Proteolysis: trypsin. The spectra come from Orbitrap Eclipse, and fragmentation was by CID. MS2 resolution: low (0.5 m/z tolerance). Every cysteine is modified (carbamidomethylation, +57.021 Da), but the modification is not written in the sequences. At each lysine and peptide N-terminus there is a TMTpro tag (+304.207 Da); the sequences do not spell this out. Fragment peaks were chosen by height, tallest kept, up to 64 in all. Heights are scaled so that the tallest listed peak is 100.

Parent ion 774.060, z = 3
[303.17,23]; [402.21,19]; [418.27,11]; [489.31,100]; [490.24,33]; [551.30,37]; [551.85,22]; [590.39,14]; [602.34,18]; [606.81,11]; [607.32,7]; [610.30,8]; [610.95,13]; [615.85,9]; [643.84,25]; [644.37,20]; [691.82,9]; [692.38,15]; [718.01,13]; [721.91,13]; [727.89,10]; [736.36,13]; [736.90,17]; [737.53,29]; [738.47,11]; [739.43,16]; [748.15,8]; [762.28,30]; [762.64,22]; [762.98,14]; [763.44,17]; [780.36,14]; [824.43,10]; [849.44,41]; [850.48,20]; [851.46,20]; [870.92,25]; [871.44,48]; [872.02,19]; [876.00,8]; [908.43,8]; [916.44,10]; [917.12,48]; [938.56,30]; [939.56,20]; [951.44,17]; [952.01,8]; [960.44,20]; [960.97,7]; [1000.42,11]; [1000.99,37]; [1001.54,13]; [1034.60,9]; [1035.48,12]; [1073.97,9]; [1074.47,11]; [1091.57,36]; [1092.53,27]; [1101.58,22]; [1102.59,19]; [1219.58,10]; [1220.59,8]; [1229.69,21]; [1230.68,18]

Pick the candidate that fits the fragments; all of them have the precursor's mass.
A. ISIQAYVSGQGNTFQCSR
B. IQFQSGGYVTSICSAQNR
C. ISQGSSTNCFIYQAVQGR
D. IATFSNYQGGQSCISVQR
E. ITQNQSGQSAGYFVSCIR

Chosen: D (IATFSNYQGGQSCISVQR). b and y ion matches: 4 for A, 3 for B, 3 for C, 20 for D and 5 for E.

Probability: 99%
Ion assignments: {"303.17": "y2", "402.21": "y3", "418.27": "b1", "489.31": "y4", "490.24": "y4 iso1", "551.30": "b7²⁺", "590.39": "b3", "602.34": "y5", "610.30": "y11²⁺", "643.84": "b9²⁺", "691.82": "y12²⁺", "736.36": "b11²⁺", "737.53": "b4", "738.47": "b4 iso1", "762.28": "y6", "824.43": "b5", "849.44": "y7", "850.48": "y7 iso1", "916.44": "y16²⁺ or b14²⁺", "938.56": "b6", "939.56": "b6 iso1", "952.01": "y17²⁺", "1034.60": "y9", "1091.57": "y10", "1092.53": "y10 iso1", "1101.58": "b7", "1102.59": "b7 iso1", "1219.58": "y11", "1220.59": "y11 iso1", "1229.69": "b8", "1230.68": "b8 iso1"}